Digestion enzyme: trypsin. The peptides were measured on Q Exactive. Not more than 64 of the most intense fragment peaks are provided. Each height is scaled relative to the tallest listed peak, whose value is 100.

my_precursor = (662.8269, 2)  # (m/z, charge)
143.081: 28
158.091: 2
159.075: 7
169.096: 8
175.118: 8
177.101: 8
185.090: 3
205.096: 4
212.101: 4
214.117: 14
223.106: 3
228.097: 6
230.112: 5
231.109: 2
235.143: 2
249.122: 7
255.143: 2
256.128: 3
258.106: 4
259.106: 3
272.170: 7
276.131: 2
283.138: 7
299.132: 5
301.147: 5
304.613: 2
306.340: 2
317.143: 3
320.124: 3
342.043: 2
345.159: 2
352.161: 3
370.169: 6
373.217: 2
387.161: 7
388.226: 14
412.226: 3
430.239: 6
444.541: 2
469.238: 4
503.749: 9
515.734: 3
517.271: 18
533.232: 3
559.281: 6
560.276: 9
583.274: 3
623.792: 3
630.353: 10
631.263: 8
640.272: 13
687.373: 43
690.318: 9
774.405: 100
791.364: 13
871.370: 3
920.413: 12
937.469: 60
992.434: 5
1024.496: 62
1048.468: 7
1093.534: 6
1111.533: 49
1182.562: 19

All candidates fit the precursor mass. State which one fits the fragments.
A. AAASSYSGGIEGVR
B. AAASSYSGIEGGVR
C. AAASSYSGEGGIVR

AAASSYSGIEGGVR, candidate B.

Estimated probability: 99%
Identified fragments: 143.081 b2 | 158.091 y1-NH3 | 159.075 internal AS | 175.118 y1 | 212.101 internal AAS-H2O | 214.117 b3 | 230.112 internal AAS | 283.138 b4-H2O | 301.147 b4 | 317.143 internal AASS | 370.169 b5-H2O | 388.226 y4 | 469.238 y9^2+ | 503.749 y10-H2O^2+ | 517.271 y5 | 533.232 b6-H2O | 583.274 y12-NH3^2+ | 630.353 y6 | 687.373 y7 | 774.405 y8 | 937.469 y9 | 1024.496 y10 | 1111.533 y11 | 1182.562 y12